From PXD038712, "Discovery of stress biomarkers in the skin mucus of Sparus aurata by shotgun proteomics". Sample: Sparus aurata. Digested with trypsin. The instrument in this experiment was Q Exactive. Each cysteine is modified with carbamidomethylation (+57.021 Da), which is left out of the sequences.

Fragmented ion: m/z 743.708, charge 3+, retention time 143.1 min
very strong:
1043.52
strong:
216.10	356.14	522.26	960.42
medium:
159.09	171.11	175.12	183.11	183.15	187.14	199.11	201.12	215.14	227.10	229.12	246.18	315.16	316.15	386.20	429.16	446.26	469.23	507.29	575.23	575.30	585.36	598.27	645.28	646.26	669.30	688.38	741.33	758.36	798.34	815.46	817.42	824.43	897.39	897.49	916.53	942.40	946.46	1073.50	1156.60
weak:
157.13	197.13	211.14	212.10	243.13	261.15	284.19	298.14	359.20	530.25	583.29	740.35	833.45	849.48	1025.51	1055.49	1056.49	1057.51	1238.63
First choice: TNVAGSDLSDLLPEEIEAEVK
ID confidence: 99%
Formula: C95H157N23O38
Calculated mass: 2228.1060 Da
Bonds covered: 15 of 20
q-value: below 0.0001
Taxon: Sparus aurata
Order not fixed by the main ion series: T1-N2, G5-S6, S9-D10, A18-E19, V20-K21
Ion assignments: 1043.52 -> y9, 522.26 -> y9^2+, 216.10 -> b2, 960.42 -> b10, 356.14 -> int PEE, 817.42 -> y7, 227.10 -> int PE, 946.46 -> y8, 315.16 -> b3, 201.12 -> int LS, 229.12 -> int DL, 199.11 -> int PE-CO, 246.18 -> y2, 645.28 -> b7, 688.38 -> y6, 469.23 -> int LPEE, 446.26 -> y4, 575.30 -> y5, 598.27 -> int PEEIE, 1156.60 -> y10, 758.36 -> b8, 215.14 -> int EI-CO, 1073.50 -> b11, 669.30 -> int PEEIEA, 171.11 -> int VA, 386.20 -> b4, 942.40 -> b10-H2O, 183.11 -> int LS-H2O, 316.15 -> int SDL, 183.15 -> int LP-CO, 741.33 -> b8-NH3, 1056.49 -> b11-NH3, 298.14 -> b3-NH3, 740.35 -> b8-H2O, 530.25 -> b6, 211.14 -> int LP, 243.13 -> int EI, 1055.49 -> b11-H2O, 1025.51 -> y9-H2O